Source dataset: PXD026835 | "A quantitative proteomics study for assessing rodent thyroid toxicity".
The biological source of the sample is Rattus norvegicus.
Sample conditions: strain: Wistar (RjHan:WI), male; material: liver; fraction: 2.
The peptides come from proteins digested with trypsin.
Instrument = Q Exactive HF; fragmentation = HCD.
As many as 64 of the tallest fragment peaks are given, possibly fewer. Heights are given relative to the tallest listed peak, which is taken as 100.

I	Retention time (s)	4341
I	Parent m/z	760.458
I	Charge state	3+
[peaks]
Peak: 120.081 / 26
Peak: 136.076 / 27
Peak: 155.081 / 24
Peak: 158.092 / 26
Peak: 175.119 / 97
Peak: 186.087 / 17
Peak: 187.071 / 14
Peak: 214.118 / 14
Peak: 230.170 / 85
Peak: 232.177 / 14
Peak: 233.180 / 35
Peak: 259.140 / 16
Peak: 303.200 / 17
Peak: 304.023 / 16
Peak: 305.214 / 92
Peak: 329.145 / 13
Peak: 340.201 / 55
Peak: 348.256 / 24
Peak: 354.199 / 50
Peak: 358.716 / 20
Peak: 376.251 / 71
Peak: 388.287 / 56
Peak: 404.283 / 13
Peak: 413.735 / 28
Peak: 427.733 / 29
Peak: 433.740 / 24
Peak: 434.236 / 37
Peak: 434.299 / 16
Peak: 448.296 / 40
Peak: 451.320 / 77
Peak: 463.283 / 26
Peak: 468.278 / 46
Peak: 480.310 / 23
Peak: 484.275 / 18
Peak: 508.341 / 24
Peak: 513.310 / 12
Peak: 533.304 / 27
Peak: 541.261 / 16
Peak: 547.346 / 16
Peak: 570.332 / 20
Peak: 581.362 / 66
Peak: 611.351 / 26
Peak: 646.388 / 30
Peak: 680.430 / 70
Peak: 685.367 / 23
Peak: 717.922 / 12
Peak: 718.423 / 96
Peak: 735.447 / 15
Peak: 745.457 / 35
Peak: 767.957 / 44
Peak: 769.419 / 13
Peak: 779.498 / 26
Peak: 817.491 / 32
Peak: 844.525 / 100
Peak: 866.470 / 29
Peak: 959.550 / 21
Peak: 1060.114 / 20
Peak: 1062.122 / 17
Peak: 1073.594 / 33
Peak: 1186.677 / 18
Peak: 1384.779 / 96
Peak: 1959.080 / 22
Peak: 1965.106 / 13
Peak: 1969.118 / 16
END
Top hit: (tmtpro)-ASK(tmtpro)PTLNDVVIVSATR (confidence 0.99)
Mods: a TMTpro tag on the N-terminus and a TMTpro tag on K3
Formula: C88[13C]14H177N23[15N]4O30
Calculated monoisotopic mass: 2278.3506 Da
Cleavages seen: 12 of 15
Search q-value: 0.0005
From protein: Acetyl-CoA acetyltransferase, mitochondrial (Acat1, P17764)
Residues: 31-46
Termini: one end was not made by the enzyme
Order not fixed by the main ion series: P4-T5, S13-T15
Peaks accounted for: y(1)-NH3 158.092, y(1) 175.119, y(2)-NH3 259.140, whole tag 305.214, int. NDV 329.145, a(1) 348.256, b(1) 376.251, y(4) 434.236, b(3)++ 448.296, b(2) 463.283, y(5) 533.304, int. PTLND 541.261, b(5)++ 547.346, y(6) 646.388, b(8)++ 718.423, y(7) 745.457, b(9)++ 767.957, b(10)++ 817.491, y(8) 844.525, y(9) 959.550, y(10) 1073.594, y(11) 1186.677, y(13) 1384.779